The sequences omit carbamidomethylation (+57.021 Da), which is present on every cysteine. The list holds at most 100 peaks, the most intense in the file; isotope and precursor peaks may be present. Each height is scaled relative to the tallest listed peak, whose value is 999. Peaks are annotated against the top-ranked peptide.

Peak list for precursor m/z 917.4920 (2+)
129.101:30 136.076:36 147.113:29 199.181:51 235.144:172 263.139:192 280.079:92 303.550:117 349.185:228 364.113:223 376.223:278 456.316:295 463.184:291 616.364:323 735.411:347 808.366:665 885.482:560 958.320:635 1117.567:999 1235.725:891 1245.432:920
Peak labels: 147.11 [y1]; 808.37 [y8]; 1117.57 [y11]; 263.14 [b2]; 376.22 [b3]; 129.10 [y1-18]; 235.14 [a2]; 136.08 [immonium Y]
Suggested sequence: YVLLLDPVLGTGNTACK
Certainty: strong
Modified residues: only the fixed ones | Chemical formula: C82H136N20O25S | Calculated monoisotopic mass: 1832.9706 Da | Precursor mass error: -0.6 ppm | Bond coverage: 5 of 16 | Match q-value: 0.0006 | From protein: Uridine kinase (CHLRE_16g681850v5, A0A2K3CV13) | Protein positions: 372-388 | Precursor neutral mass: 1832.969 Da | Order not fixed by the main ion series: Y1-V2, L4-D6, P7-L9, G10-C16

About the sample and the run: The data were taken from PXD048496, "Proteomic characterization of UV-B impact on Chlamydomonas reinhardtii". Organism: Chlamydomonas reinhardtii. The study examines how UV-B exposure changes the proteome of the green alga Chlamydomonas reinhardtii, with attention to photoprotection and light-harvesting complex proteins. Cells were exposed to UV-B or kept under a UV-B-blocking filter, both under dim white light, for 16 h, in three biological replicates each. The sample: material: cells, membrane-enriched pellet; treatment: control (UV-B blocked); time: 16 h; medium: High Salt Medium. Peptides were generated by digestion with trypsin. Recorded on Q Exactive HF.